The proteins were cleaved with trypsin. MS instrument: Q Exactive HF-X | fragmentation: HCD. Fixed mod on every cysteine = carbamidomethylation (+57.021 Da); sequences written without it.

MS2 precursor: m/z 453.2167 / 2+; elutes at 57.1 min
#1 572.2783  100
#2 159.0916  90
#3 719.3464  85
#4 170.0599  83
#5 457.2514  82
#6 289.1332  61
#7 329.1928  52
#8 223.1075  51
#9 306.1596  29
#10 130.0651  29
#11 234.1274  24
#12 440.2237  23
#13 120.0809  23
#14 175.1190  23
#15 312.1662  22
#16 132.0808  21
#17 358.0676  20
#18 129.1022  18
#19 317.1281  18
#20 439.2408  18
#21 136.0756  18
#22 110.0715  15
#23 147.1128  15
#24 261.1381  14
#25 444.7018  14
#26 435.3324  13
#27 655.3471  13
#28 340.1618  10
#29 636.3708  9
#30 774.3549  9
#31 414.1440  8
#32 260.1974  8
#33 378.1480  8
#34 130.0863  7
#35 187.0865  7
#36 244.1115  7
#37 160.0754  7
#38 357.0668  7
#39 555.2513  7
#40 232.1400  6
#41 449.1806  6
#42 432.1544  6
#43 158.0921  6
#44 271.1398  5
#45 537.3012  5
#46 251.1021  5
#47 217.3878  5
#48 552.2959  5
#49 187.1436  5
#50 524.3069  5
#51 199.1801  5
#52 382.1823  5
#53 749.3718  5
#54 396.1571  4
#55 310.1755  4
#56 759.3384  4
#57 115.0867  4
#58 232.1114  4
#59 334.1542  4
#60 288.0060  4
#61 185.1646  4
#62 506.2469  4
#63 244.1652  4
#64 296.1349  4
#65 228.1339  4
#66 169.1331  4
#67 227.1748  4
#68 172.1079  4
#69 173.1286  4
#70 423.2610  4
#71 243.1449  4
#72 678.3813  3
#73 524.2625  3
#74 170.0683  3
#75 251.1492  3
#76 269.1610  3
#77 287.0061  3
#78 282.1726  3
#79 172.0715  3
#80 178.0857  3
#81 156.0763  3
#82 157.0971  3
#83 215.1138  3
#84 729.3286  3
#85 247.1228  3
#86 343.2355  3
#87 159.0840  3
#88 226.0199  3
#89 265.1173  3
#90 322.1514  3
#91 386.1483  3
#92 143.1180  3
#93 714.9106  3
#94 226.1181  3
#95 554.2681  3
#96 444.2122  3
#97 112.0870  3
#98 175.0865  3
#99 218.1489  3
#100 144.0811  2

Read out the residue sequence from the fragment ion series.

Precursor: m/z 453.2167; charge: 2+; neutral mass: 904.419 Da.

y series | from C-terminus | start H2O + H+ (19.018):
y1 175.1190: +156.1012 = R
y2 232.1400: +57.0210 = G
y3 329.1928: +97.0528 = P
y4 457.2514: +128.0586 = Q
y5 572.2783: +115.0269 = D
y6 719.3464: +147.0681 = F
Taking the last y ion from MH+ leaves 186.08 = W

b ladder, starting at 1.007 for a proton, read from the N-terminus:
b2 334.1542: +333.1469 = possibly F + W
b3 449.1806: +115.0264 = D

matched_peptide = WFDQPGR; calculated_mass = 904.419 Da.

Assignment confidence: near certain
Peak annotations: y5 572.2783, imm(W) 159.0916, y6 719.3464, y4 457.2514, y3 329.1928, a2 306.1596, y4-NH3 440.2237, imm(F) 120.0809, y1 175.1190, y3-NH3 312.1662, y4-H2O 439.2408, p-NH3²⁺ 444.7018, y5-NH3 555.2513, y2 232.1400, b3 449.1806, y1-NH3 158.0921, b2 334.1542, y2-NH3 215.1138, internal-QP 226.1181, y5-H2O 554.2681, p-H2O²⁺ 444.2122, imm(R-NH3) 112.0870